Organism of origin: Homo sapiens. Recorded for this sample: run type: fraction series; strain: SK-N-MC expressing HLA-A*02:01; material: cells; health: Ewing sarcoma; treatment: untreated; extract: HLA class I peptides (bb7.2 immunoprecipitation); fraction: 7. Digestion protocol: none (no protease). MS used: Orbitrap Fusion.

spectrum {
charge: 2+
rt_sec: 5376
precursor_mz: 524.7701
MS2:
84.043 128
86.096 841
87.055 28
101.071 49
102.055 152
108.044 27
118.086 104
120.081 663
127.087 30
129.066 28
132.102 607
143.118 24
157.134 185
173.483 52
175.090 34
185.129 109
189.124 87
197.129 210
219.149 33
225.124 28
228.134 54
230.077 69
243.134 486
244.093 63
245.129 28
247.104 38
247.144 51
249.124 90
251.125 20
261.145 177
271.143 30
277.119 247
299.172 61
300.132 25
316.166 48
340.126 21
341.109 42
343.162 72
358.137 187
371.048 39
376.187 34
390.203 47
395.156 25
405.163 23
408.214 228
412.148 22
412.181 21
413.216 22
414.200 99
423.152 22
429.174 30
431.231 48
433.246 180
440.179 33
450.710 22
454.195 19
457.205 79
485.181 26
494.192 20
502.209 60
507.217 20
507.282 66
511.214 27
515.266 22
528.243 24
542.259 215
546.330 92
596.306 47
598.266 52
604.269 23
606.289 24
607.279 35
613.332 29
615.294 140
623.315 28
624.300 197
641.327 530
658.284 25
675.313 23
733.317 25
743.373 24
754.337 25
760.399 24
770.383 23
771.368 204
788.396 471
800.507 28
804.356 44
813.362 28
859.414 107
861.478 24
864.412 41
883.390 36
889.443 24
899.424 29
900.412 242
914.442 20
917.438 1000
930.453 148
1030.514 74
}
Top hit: ALNDQVFEI
Est. probability: 99%
Alternatives: none in contention
Modified residues: none; Formula: C47H73N11O16; Precursor mass error: +1.9 ppm; Matched intensity: 75%; Cleavages seen: 7 of 8; Taxon: Homo sapiens; Observed mass: 1047.526 Da; Residues whose order the peaks leave open: A1-L2
Matched peaks:
mz,ion
917.438,b8
86.096,immonium L/I
120.081,immonium F
132.102,y1
641.327,b6
243.134,y2-H2O
788.396,b7
277.119,internal FE
900.412,b8-NH3
408.214,y3
542.259,b5
771.368,b7-NH3
624.300,b6-NH3
358.137,internal NDQ
157.134,a2
261.145,y2
102.055,immonium E
84.043,immonium E-H2O
185.129,b2
414.200,b4
249.124,internal FE-CO
457.205,internal NDQV
343.162,internal LND
230.077,internal ND
507.282,y4
244.093,internal DQ
299.172,b3
228.134,internal LN
247.144,internal VF
101.071,immonium Q
390.203,y3-H2O
864.412,y7
376.187,internal VFE
219.149,internal VF-CO
899.424,b8-H2O
613.332,a6
623.315,b6-H2O
87.055,immonium N
889.443,a8
760.399,a7
770.383,b7-H2O